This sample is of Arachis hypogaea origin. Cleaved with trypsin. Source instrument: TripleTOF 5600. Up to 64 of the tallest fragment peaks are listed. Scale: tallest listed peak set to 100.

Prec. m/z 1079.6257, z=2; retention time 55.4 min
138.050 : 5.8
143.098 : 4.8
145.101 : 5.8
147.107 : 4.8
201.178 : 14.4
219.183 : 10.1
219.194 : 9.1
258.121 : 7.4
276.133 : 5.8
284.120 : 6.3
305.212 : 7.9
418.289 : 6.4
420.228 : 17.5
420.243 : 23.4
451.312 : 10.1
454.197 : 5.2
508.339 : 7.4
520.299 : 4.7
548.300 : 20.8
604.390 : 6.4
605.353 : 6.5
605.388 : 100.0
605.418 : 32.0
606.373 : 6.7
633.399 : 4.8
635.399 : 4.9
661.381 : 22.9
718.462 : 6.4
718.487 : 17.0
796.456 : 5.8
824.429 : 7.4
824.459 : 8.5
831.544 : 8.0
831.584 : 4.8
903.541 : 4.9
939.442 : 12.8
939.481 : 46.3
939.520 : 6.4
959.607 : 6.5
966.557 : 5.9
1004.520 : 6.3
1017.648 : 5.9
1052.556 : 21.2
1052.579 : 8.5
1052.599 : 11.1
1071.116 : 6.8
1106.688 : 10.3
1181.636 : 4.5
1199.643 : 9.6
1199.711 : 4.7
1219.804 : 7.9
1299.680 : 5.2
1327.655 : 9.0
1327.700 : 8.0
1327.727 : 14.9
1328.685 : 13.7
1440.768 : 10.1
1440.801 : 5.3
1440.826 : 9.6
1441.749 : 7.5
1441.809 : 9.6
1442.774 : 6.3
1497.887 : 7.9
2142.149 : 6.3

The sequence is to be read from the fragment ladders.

From precursor m/z 1079.6257 and charge 2+, the neutral mass comes to 2157.237 Da.

From the C-terminus, the y series, with water plus one proton (19.018) as its origin:
y1 451.312: +432.294 = K(+304.21)
y2 508.339: +57.027 = G
y3 605.388: +97.049 = P
y4 718.487: +113.099 = L/I
y? 1106.688: +388.201 = a stretch that the mass alone does not identify
From the last y ion to the whole peptide (MH+): 1051.56 = a stretch that the mass alone does not identify

b series from the N-terminal end, starting value H+ (1.007):
b1 420.243: +419.236 = D with the terminal +304.21
b2 548.300: +128.057 = Q
b3 661.381: +113.081 = L/I
b4 824.459: +163.078 = Y
b5 939.481: +115.022 = D
b6 1052.556: +113.075 = L/I
b7 1199.643: +147.087 = F
b8 1327.700: +128.057 = Q
b9 1440.768: +113.068 = L/I

Match: [iTRAQ8plex]-DQIYDIFQLLPGK[iTRAQ8plex], calculated mass 2157.230 Da. The mass differences alone cannot distinguish L from I.

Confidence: 0.99
What each peak is: y1+ 451.312, y2+ 508.339, y3+ 605.388, y4+ 718.487, y6+ 959.607, y7+ 1106.688, y10+ 1497.887, b1+ 420.243, b2+ 548.300, b3+ 661.381, b4+ 824.459, b5+ 939.481, b6+ 1052.556, b7+ 1199.643, b8+ 1327.700, b9+ 1440.768, b7-H2O+ 1181.636, a2+ 520.299, a3+ 633.399, a4+ 796.456, prec-NH3++ 1071.116, internal FQ 276.133, whole tag 305.212